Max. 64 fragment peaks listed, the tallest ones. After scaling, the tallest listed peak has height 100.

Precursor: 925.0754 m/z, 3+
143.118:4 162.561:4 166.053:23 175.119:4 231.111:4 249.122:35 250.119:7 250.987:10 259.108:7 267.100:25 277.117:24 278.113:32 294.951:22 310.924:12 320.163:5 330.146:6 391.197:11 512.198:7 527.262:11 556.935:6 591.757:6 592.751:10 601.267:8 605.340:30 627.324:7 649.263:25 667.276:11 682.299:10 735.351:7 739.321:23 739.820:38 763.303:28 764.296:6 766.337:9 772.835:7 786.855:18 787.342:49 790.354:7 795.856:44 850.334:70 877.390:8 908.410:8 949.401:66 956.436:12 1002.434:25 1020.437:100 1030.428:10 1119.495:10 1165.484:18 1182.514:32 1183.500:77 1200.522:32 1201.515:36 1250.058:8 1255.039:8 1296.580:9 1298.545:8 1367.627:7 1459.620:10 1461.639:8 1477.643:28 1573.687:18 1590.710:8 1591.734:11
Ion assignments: 166.053 -> y(1); 267.100 -> y(2); 512.198 -> y(5); 649.263 -> y(6); 763.303 -> y(7); 850.334 -> y(8); 949.401 -> y(9); 1020.437 -> y(10); 1183.500 -> y(11); 1296.580 -> y(12); 1573.687 -> y(14); 787.342 -> y(14) 2+; 277.117 -> b(2); 1030.428 -> b(9); 1200.522 -> b(11); 682.299 -> b(12) 2+; 1477.643 -> b(13); 739.321 -> b(13) 2+; 1590.710 -> b(14); 795.856 -> b(14) 2+; 877.390 -> b(15) 2+; 956.436 -> y(10)-CH4SO; 1002.434 -> y(10)-H2O; 1119.495 -> y(11)-CH4SO; 1165.484 -> y(11)-H2O; 259.108 -> b(2)-H2O; 330.146 -> b(3)-H2O; 1182.514 -> b(11)-H2O; 591.757 -> b(11)-H2O 2+; 1459.620 -> b(13)-H2O; 786.855 -> b(14)-H2O 2+; 249.122 -> a(2); 320.163 -> a(3); 250.119 -> int. YN-CO; 278.113 -> int. YN; 391.197 -> int. YNL; 739.820 -> b(13) 2+ iso1; 1201.515 -> b(11) iso1
Top hit: EFASENTNHAVYNLYAVSNHSGTTM(+15.99) (99%)
Matched intensity: 81%
Cleavages seen: 14 of 24
Species: Homo sapiens

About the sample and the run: Material from Homo sapiens was analysed. Protein amino groups acetylated, ubiquitin removed by USP2 catalytic core, freed lysine amines chemically tagged; ubiquitinated peptides isolated by COFRADIC fractionation; LC-MS/MS on Q Exactive. The experiment used HCD for fragmentation.